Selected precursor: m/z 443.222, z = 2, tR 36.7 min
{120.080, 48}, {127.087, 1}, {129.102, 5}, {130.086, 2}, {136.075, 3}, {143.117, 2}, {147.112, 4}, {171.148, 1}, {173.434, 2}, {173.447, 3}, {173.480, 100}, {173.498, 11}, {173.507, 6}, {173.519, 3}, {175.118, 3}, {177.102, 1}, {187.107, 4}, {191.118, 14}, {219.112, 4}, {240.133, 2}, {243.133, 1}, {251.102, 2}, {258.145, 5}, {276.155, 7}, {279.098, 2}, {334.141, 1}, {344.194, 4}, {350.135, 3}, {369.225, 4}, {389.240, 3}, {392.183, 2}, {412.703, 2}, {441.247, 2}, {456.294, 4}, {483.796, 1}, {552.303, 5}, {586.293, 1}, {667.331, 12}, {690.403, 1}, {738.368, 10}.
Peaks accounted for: 120.080 is F immonium | 129.102 is y1-H2O | 130.086 is y1-NH3 | 136.075 is Y immonium | 147.112 is y1 | 191.118 is a2 | 219.112 is b2 | 243.133 is IE internal | 251.102 is S(+27.99)Y-CO internal | 258.145 is y2-H2O | 276.155 is y2 | 279.098 is S(+27.99)Y internal | 334.141 is b3 | 350.135 is AS(+27.99)Y internal | 389.240 is y3 | 392.183 is S(+27.99)YI internal | 552.303 is y4 | 667.331 is y5 | 738.368 is y6
Match: FAS(+27.99)YIEK (prob. 90%)
PTMs: formylation on S3
Formula: C42H60N8O13
Share of listed intensity explained: 46%
Cleavages seen: 6 of 6
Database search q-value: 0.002
Observed mass: 884.429 Da
Residues whose order the peaks leave open: none

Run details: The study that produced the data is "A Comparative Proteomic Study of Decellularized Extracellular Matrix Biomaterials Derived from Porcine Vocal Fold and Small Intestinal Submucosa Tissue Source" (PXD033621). The origin of the sample is Sus scrofa. Conditions of this sample: material: small intestinal submucosa; treatment: decellularized (commercial). For digestion, trypsin was used. The experiment used Orbitrap Fusion as its mass spectrometer.